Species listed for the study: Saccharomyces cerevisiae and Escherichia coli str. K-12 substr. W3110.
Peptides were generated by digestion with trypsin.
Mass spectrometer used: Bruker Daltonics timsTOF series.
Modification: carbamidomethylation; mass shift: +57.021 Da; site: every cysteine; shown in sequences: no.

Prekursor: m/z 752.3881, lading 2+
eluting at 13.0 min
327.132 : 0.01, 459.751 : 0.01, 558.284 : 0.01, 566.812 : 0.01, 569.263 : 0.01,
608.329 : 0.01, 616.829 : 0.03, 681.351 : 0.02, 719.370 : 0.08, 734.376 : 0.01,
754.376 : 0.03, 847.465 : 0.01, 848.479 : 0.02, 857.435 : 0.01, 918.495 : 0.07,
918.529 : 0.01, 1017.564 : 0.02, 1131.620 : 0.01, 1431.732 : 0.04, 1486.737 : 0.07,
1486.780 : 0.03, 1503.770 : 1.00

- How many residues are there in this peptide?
  A total of 14 residues.

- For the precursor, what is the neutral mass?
  1502.762 Da [(m/z − 1.00728) × 2].

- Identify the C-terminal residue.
  Arginine, symbol R.

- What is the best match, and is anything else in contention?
  AAETNVAKSEAEKR (prob. 0.99)

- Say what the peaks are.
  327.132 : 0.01 [unknown], 459.751 : 0.01 [y8++], 558.284 : 0.01 [unknown], 566.812 : 0.01 [unknown], 569.263 : 0.01 [unknown],
608.329 : 0.01 [unknown], 616.829 : 0.03 [y11++], 681.351 : 0.02 [y12++], 719.370 : 0.08 [y6], 734.376 : 0.01 [unknown],
754.376 : 0.03 [unknown], 847.465 : 0.01 [y7], 848.479 : 0.02 [unknown], 857.435 : 0.01 [unknown], 918.495 : 0.07 [y8],
918.529 : 0.01 [unknown], 1017.564 : 0.02 [y9], 1131.620 : 0.01 [unknown], 1431.732 : 0.04 [unknown], 1486.737 : 0.07 [unknown],
1486.780 : 0.03 [unknown], 1503.770 : 1.00 [prec]

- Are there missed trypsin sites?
  Uncut after K8 and K13; total 2.

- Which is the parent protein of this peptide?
  Galactofuranose-binding protein YtfQ (ytfQ, P39325, Escherichia coli), residues 39 to 52.

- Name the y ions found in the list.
  y6, y7, y8, y9, y11 and y12.